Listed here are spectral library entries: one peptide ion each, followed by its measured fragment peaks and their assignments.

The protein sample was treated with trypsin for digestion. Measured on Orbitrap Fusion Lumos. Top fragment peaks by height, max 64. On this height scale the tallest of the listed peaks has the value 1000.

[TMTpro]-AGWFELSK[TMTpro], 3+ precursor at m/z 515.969
[
120.080|430 (immonium F)
215.138|37 (internal EL-CO)
226.825|129
230.169|48
232.111|45
243.133|16 (internal EL)
244.111|65
249.123|40 (internal FE-CO)
269.679|27 (y2 2+)
277.118|115 (internal FE)
296.182|55
305.213|53 (intact tag)
310.179|48
348.256|18 (a1)
361.203|36
369.717|22
375.250|11
376.251|143 (b1)
383.713|18
388.288|28
432.270|17
433.272|336 (b2)
450.296|56
451.319|420 (y1)
490.295|36
502.294|35
507.320|24
520.341|32 (y2-H2O)
537.348|57
538.351|1000 (y2)
548.336|23
575.363|23
591.356|321 (a3)
609.367|23
618.349|28
619.351|803 (b3)
633.426|26 (y3-H2O)
636.364|13
637.362|92
651.435|250 (y3)
666.377|14
737.417|11
738.426|91 (a4)
762.464|59 (y4-H2O)
765.417|24
766.419|391 (b4)
780.478|66 (y4)
867.464|76 (a5)
894.451|17
895.462|407 (b5)
927.546|11 (y5)
]
Conf.: secure, 99%

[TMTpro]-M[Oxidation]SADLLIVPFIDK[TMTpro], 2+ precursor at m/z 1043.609
[
110.682|67
145.006|91
193.966|75
226.812|457
226.828|1000
243.417|76
258.603|65
277.057|65
338.070|74
425.050|68
451.319|241 (y1)
477.090|80
490.044|98
566.345|159 (y2)
575.441|79
661.349|167 (b4-CH4SO)
694.399|65
725.343|125 (b4)
774.430|162 (b5-CH4SO)
877.315|102
887.514|151 (b6-CH4SO)
923.551|801 (y5)
951.513|289 (b6)
1000.599|269 (b7-CH4SO)
1011.609|321 (p-CH4SO 2+)
1022.618|236 (y6)
1064.594|312 (b7)
1099.670|328 (b8-CH4SO)
1151.923|85
1163.666|137 (b8)
1652.725|76
1814.469|94
1861.079|90
2111.387|87
]
Conf.: secure, 99%

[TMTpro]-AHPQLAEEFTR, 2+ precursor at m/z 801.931
[
175.119|80 (y1)
226.119|46 (internal PQ)
226.810|18
226.826|93
230.170|51
232.140|20
233.180|21
235.118|20 (internal HP)
259.140|25 (y2-NH3)
276.167|30 (y2)
305.214|69 (intact tag)
339.201|35 (internal PQL)
348.257|133 (a1)
355.716|29
369.715|69
376.252|502 (b1)
406.207|19 (y3-NH3)
410.238|32 (internal PQLA)
423.234|119 (y3)
426.256|73 (b5 2+)
451.321|31
461.775|53 (b6 2+)
485.315|220 (a2)
512.304|19
513.310|500 (b2)
526.296|79 (b7 2+)
539.281|31 (internal PQLAE)
545.779|45 (y9 2+)
552.277|174 (y4)
590.817|107 (b8 2+)
605.304|75 (y10-H2O 2+)
614.308|55 (y10 2+)
664.352|25 (b9 2+)
668.324|49 (internal PQLAEE)
681.321|31 (y5)
710.427|18 (a4)
738.420|56 (b4)
752.355|92 (y6)
792.924|48 (p-H2O 2+)
793.418|75 (p-NH3 2+)
815.391|21
823.510|30 (a5)
851.504|42 (b5)
865.441|77 (y7)
896.404|35
922.546|43 (b6)
934.451|19
993.501|67 (y8)
1046.526|18
1051.583|45 (b7)
1073.526|83 (y9-NH3)
1090.551|1000 (y9)
1180.625|43 (b8)
1209.592|26 (y10-H2O)
1227.610|326 (y10)
1298.645|58
1327.696|21 (b9)
1370.683|74
1373.688|78
1424.690|113
1430.712|83
1441.718|733
1445.725|397
1447.735|547
]
Conf.: secure, 99%

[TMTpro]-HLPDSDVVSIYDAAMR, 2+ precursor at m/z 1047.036
[
172.151|31
175.119|74 (y1)
226.816|555
226.831|197
230.168|40
305.213|95 (intact tag)
323.371|31
342.126|29
384.044|33
414.277|241 (a1)
441.269|38
442.272|933 (b1)
448.232|518 (y4)
477.066|50
485.249|38
490.570|36
514.213|48 (internal PDSDV)
519.697|39
520.786|38
527.359|112 (a2)
534.782|69
555.357|575 (b2)
583.228|37
613.276|54 (internal PDSDVV)
618.826|132 (b9-H2O 2+)
726.321|53 (y6)
745.432|54
767.430|88 (b4)
823.420|62 (b12 2+)
906.240|35
926.430|58 (y8)
969.493|93 (b6)
1025.504|81 (y9)
1124.574|252 (y10)
1147.755|34
1167.636|52 (b8)
1326.625|342 (y12)
1441.653|76 (y13)
1538.711|1000 (y14)
1645.830|44 (b12)
1651.796|227 (y15)
1788.846|39
1863.923|40
1883.413|43
1914.876|55
1931.923|223
1935.921|127
1937.928|157
]
Conf.: secure, 99%

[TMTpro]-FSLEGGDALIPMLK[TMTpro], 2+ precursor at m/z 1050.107
[
226.821|167
230.170|33
233.181|21
305.214|58 (intact tag)
342.184|13 (internal IPM)
388.289|20
414.197|12
419.735|10
424.288|50 (a1)
450.317|10
451.319|182 (y1)
452.283|128 (b1)
488.290|17
511.320|10 (a2)
539.315|96 (b2)
541.277|22
543.242|13
560.322|16
563.336|12
564.404|114 (y2)
624.404|27 (a3)
631.360|35
634.390|23 (b3-H2O)
635.368|18
637.379|25
652.398|78 (b3)
695.443|23 (y3)
743.351|19
753.445|21 (a4)
774.487|22 (y4-H2O)
781.440|157 (b4)
791.494|39
792.496|1000 (y4)
838.461|37 (b5)
895.481|39 (b6)
905.580|103 (y5)
1010.510|221 (b7)
1018.663|32 (y6)
1041.101|21 (p-H2O 2+)
1053.551|20 (a8)
1081.546|248 (b8)
1089.703|54 (y7)
1146.577|12
1155.972|11
1166.634|49 (a9)
1176.617|26 (b9-H2O)
1193.630|17
1194.630|445 (b9)
1261.742|16 (y9)
1279.713|34 (a10)
1289.708|21 (b10-H2O)
1307.714|349 (b10)
1318.774|31 (y10)
1447.810|18 (y11)
1535.805|20 (b12)
1647.923|14 (y13)
1938.070|74
1942.054|29
1944.103|32
1945.072|24
]
Conf.: secure, 99%

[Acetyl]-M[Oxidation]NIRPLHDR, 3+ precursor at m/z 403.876
[
110.071|450 (immonium H)
114.055|471
162.058|887 (a1)
175.119|816 (y1)
200.139|168
214.106|124 (y3 2+)
223.063|185
226.825|467
253.093|104 (internal HD)
253.166|233
270.193|76 (internal IR)
276.103|74 (a2)
290.145|270 (y2)
299.061|570
305.215|174
319.174|199 (y5 2+)
323.225|238
350.183|93
367.209|226
376.288|174
384.236|114 (internal NIR)
388.712|127 (y6-NH3 2+)
395.204|74
397.224|239 (y6 2+)
402.217|198
410.178|107 (y3-NH3)
419.258|105
427.205|483 (y3)
444.279|77
453.766|502 (y7 2+)
458.759|202
493.762|201
502.275|509 (y8-NH3 2+)
510.788|534 (y8 2+)
516.272|135
516.813|120
525.323|243
540.287|203 (y4)
556.253|133 (b4-NH3)
573.282|137 (b4)
602.304|60
619.331|143 (y5-H2O)
620.315|136 (y5-NH3)
637.341|1000 (y5)
662.414|44
699.727|41
706.375|39
727.422|179
731.426|64
732.418|55
745.431|58
755.421|120
776.415|74 (y6-NH3)
786.399|53
829.432|67
846.460|135
847.453|55
871.473|59
888.502|301
890.498|56
896.523|61
899.470|40
916.500|116
1155.993|48
]
Conf.: secure, 99%